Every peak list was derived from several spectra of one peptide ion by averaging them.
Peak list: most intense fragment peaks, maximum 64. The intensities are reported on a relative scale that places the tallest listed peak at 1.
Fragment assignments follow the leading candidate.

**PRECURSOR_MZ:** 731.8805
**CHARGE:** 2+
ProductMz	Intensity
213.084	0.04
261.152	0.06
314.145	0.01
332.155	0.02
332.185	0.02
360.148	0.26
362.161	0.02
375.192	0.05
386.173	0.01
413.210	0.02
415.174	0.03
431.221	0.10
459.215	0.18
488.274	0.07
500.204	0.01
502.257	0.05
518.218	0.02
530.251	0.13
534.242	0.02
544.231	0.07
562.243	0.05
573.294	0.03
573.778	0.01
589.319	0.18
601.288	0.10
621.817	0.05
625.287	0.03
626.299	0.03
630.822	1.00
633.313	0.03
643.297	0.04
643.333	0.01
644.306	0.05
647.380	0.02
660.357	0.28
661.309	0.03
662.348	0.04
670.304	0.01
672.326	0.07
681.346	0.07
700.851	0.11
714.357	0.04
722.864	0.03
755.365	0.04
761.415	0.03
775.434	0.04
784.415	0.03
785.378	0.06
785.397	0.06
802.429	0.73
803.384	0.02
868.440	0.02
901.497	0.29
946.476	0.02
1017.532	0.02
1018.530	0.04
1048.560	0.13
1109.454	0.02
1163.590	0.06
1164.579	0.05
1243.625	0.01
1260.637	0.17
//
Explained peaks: 213.08 is PD internal; 261.15 is y2; 360.15 is PDF internal; 362.16 is DFV internal; 375.19 is y3; 415.17 is b4; 459.22 is PDFV internal; 488.27 is y4; 530.25 is PDFVA internal; 534.24 is a5; 544.23 is b5-18; 562.24 is b5; 573.29 is y11-18^2; 573.78 is y11-17^2; 589.32 is y5; 601.29 is PDFVAA internal; 621.82 is y12-18^2; 630.82 is y12^2; 633.31 is a6; 643.30 is b6-18; 643.33 is y6-17; 660.36 is y6; 661.31 is b6; 681.35 is y13^2; 722.86 is p-18^2; 784.42 is y8-18; 785.38 is b8-18; 785.40 is y8-17; 802.43 is y8; 803.38 is b8; 901.50 is y9; 1048.56 is y10; 1163.59 is y11; 1164.58 is y11 iso1; 1243.63 is y12-17; 1260.64 is y12
Best match: TTPDFVAAATLNNK
Assignment confidence: 99%
Mods: none; Calculated monoisotopic mass: 1461.7464 Da; Backbone bonds with an ion: 11 of 13; Order not shown by the fragments: N13-K14

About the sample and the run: Organism of origin: Zea mays. Fragmentation technique: CID.